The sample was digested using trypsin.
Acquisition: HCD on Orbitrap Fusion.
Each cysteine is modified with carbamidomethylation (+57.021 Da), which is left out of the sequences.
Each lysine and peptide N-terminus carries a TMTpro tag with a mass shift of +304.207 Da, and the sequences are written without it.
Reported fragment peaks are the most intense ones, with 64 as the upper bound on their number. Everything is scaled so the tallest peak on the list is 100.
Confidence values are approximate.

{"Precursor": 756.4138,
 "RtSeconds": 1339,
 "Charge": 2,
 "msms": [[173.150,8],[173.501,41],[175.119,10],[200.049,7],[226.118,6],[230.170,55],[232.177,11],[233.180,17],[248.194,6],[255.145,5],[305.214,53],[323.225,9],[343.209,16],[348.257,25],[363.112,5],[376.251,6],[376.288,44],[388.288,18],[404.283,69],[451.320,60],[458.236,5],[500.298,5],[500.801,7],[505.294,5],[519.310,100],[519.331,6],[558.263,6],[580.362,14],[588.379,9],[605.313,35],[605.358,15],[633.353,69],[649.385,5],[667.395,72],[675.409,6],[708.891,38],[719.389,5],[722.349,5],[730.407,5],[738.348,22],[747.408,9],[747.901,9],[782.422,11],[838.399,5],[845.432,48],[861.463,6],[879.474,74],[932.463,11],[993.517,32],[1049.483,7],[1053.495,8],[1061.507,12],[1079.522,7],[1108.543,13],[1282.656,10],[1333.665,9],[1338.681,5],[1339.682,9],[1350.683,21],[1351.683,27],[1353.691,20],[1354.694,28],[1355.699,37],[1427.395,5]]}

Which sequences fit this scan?
VDNPDSEK (0.99)

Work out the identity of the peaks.
mz,ion
305.214,tag ion
376.288,a1
404.283,b1
451.320,y1
519.310,b2
580.362,y2
605.358,a3
633.353,b3
649.385,y3-H2O
667.395,y3
730.407,b4
747.408,prec-H2O++
747.901,prec-NH3++
782.422,y4
845.432,b5
861.463,y5-H2O
879.474,y5
932.463,b6
993.517,y6
1061.507,b7
1108.543,y7

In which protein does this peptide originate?
Nuclear pore complex protein Nup54 (Nup54, P70582), residues 317 to 324.

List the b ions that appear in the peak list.
b1, b2, b3, b4, b5, b6 and b7.